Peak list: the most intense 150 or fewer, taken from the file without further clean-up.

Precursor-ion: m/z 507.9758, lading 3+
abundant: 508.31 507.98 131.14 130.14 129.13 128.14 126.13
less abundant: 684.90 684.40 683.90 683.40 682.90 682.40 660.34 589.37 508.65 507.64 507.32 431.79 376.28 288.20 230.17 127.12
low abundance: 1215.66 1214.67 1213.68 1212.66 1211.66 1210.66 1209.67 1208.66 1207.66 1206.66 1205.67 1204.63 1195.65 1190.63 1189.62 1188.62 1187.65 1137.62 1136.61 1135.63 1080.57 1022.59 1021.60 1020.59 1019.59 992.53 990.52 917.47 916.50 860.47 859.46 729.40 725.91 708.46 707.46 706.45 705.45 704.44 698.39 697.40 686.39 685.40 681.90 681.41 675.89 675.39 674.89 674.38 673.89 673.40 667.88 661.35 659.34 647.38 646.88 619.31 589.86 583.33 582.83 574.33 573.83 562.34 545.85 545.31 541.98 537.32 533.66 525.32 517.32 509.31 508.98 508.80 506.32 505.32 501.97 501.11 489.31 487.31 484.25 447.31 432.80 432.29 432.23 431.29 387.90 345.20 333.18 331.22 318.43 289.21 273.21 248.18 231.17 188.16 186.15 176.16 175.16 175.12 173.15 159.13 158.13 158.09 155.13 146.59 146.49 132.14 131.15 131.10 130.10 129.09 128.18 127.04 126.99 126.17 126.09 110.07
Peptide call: (tmt)-DSLDK(tmt)EK(tmt) (prob. 99%)
Formula: C58[13C]12H119N12[15N]3O21 | Theoretical neutral mass: 1520.9019 Da | Explained intensity: 60% | Bond coverage: 6 of 6 | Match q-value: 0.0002 | Protein match: Ceruloplasmin (CP, P00450) | Protein's organism: Homo sapiens | Neutral mass: 1520.906 Da | Stretches of unproven order: none
Peak labels: p(3+) = 507.98, tag reporter = 126.13, tag reporter = 129.13, p(3+) M+1 = 508.31, tag reporter = 131.14, tag reporter = 128.14, tag reporter = 130.14, tag reporter = 127.12, p(3+) M+2 = 508.65, tag ion = 230.17, y3(2+) = 431.79, b4 = 660.34, y1 = 376.28, y6(2+) = 589.37, b1 = 345.20, y3(2+) M+1 = 432.29, b4 M+1 = 661.35, p(3+) M+3 = 508.98, y2 = 505.32, y6(2+) M+1 = 589.86, b6(2+) = 573.83, b2 = 432.23, tag reporter M+1 = 132.14, y4(2+) = 489.31, b6(2+) M+1 = 574.33, tag reporter = 131.15, y3(2+) M+2 = 432.80, tag ion M+1 = 231.17, y2-H2O = 487.31, a3 = 517.32, b3 = 545.31, p-H2O(3+) = 501.97, y2 M+1 = 506.32, y5(2+) = 545.85

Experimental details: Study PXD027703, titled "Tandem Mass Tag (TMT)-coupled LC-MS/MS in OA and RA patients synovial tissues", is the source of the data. Species sampled: Homo sapiens. Conditions of this sample: run type: fraction series; material: synovial tissue; mixed groups: rheumatoid arthritis pools and osteoarthritis pools; extract: high pH reversed-phase peptide fraction. The proteins were cleaved with trypsin. Measured on Q Exactive (HCD).